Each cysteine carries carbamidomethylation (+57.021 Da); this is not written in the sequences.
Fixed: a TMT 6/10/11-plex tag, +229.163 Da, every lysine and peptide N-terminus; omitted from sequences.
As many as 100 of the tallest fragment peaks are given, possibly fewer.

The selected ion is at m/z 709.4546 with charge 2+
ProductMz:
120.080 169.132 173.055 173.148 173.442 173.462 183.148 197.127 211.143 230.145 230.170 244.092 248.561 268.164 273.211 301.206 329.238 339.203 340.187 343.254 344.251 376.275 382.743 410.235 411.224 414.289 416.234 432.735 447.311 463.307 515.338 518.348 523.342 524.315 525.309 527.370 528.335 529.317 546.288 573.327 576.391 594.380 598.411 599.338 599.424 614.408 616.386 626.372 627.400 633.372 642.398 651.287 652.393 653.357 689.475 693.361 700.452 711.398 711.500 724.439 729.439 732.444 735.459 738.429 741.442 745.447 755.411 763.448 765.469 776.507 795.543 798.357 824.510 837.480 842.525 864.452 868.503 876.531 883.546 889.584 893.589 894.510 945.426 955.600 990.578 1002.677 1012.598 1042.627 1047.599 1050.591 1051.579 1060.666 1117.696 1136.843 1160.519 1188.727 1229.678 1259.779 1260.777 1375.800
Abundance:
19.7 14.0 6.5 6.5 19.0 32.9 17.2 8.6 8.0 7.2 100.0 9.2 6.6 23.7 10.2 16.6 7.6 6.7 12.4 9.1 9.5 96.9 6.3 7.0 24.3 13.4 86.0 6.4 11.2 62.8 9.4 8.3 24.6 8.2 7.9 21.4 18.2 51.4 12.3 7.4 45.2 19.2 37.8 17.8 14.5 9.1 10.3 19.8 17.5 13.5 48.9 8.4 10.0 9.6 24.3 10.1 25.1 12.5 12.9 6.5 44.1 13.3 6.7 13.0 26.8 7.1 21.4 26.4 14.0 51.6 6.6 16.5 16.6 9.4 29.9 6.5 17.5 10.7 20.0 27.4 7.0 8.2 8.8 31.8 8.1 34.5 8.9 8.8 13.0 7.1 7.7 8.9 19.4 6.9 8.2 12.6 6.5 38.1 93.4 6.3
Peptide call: ADLLSILSK [0.99]
Chemical formula: C59[13C]8H118N12[15N]2O18
Monoisotopic mass: 1416.8958 Da
Error: -0.8 ppm
Share of listed intensity explained: 43%
Cleavages seen: 8 of 8
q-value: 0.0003
Fragment assignments: 230.170 -> tag ion; 273.211 -> a1; 301.206 -> b1; 376.275 -> y1; 416.234 -> b2; 463.307 -> y2; 529.317 -> b3; 576.391 -> y3; 614.408 -> a4; 642.398 -> b4; 689.475 -> y4; 700.452 -> prec-H2O^2; 729.439 -> b5; 776.507 -> y5; 824.510 -> b6-H2O; 842.525 -> b6; 889.584 -> y6; 955.600 -> b7; 1002.677 -> y7; 1042.627 -> b8; 1117.696 -> y8

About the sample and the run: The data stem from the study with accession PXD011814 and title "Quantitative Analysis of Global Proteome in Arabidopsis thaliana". The origin of the sample is Arabidopsis thaliana. The sample: material: seedling. Cleaved with trypsin. Spectra were acquired by HCD fragmentation; the instrument was Q Exactive.